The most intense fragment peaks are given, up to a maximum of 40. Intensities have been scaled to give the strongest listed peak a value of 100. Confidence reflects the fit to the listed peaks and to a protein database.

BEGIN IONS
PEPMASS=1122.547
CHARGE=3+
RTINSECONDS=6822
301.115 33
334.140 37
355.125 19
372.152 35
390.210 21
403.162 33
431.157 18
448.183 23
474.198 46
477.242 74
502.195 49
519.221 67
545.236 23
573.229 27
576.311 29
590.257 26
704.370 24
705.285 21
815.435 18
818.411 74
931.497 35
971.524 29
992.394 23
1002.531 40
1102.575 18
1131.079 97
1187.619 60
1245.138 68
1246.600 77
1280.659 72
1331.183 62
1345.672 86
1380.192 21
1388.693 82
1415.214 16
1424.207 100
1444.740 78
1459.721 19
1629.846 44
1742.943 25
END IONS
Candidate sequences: {"FADNAADTADIGFDAQLK[Carbamidomethyl]VVDEAINQVSSQR": "90%"}
Mods: carbamidomethylation on K18
Molecular formula: C143H225N41O53
Bonds covered: 23 of 30
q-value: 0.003
Taxon: Bacillus subtilis
Observed mass: 3364.619 Da
Residues the ladder does not order: F1-D3, F13-D14, A15-Q16, D21-E22, S29-R31
Fragment ions:
301.12	ADN internal
334.14	b3
372.15	ADNA internal
390.21	y3
431.16	b4-NH3
448.18	b4
477.24	y4
502.20	b5-NH3
519.22	b5
573.23	b6-NH3
576.31	y5
590.26	b6
704.37	y6
705.29	b7
815.44	y14 2+
818.41	y7
931.50	y8
971.52	y17 2+
992.39	b10
1002.53	y9
1102.58	y19 2+
1131.08	y20 2+
1187.62	y21 2+
1245.14	y22 2+
1246.60	y11
1280.66	y23 2+
1331.18	y24 2+
1345.67	y12
1388.69	y25 2+
1415.21	y26-H2O 2+
1424.21	y26 2+
1444.74	y13
1459.72	y27 2+
1629.85	y14
1742.94	y15

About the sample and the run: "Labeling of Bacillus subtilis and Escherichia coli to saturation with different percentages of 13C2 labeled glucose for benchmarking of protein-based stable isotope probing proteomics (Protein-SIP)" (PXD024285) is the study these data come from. The study covers Escherichia coli and Bacillus subtilis subsp. subtilis 6051-HGW. Recorded for this sample: strain: ATCC 6051; material: cells; medium: Bacillus minimal medium with glucose; treatment: glucose-2-13C labeling; dose: 0% 13C2 glucose (natural abundance). The protein sample was treated with trypsin for digestion. Data were collected with HCD fragmentation on Q Exactive Plus.